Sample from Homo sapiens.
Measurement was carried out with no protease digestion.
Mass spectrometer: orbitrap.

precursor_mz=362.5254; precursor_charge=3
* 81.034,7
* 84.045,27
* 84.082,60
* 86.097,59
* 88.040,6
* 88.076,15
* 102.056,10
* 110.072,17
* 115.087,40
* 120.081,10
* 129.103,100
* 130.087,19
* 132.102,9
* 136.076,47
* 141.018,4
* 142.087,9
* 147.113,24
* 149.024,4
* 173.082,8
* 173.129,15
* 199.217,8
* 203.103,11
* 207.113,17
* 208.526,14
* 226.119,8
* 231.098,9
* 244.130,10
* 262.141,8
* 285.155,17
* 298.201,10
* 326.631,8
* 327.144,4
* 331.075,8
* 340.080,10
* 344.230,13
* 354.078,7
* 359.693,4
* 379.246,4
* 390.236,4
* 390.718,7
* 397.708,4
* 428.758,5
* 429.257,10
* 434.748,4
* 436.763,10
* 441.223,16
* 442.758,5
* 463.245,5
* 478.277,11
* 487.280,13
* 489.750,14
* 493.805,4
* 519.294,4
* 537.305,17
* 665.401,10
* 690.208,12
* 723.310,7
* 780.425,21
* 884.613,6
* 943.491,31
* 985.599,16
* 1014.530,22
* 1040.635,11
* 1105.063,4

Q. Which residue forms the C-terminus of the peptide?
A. K, that is, lysine.

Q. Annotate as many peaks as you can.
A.
129.103,y1-H2O+
84.082,imm(K-NH3)
136.076,imm(Y)
115.087,a2+
943.491,y7+
147.113,y1+
1014.530,y8+
780.425,y6+
130.087,y1-NH3+
537.305,y4+
120.081,imm(F)
665.401,y5+
244.130,y2-H2O+
262.141,y2+
390.718,y6++
88.040,imm(D)
463.245,y7-H2O++
519.294,y4-H2O+
390.236,y3+

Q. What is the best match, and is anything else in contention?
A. AAYDKFKDK
ID confidence: 0.99